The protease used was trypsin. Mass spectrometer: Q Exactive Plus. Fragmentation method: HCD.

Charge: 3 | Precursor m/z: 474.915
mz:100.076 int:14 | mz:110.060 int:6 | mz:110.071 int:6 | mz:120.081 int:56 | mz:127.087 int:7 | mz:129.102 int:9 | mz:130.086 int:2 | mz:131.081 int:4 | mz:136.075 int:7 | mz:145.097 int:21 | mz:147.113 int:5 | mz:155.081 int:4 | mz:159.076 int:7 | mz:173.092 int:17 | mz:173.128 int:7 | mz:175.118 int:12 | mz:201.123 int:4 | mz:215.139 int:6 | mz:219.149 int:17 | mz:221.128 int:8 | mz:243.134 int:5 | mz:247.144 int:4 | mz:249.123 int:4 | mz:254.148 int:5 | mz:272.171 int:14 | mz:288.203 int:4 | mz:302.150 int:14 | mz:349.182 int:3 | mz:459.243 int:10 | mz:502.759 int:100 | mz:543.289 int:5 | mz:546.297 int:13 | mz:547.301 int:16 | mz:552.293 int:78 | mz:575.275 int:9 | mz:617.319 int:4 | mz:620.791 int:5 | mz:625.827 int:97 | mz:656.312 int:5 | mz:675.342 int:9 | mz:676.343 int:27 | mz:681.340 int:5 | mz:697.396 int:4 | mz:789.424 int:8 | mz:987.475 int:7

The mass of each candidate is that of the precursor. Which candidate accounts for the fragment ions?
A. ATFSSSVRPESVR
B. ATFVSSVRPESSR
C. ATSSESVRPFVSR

Candidate B. Per candidate, the matched b and y ions number 6 for A, 8 for B and 4 for C.

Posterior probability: 99%
Fragment ions: 502.759 y9++, 625.827 y11++, 552.293 y10++, 120.081 imm(F), 145.097 a2, 173.092 b2, 219.149 FV-CO internal, 302.150 b3-H2O, 175.118 y1, 459.243 y8++, 575.275 y5, 221.128 TF-CO internal, 987.475 y9-NH3, 543.289 y10-H2O++, 617.319 y11-NH3++, 155.081 b2-H2O, 247.144 FV internal, 249.123 TF internal, 349.182 y3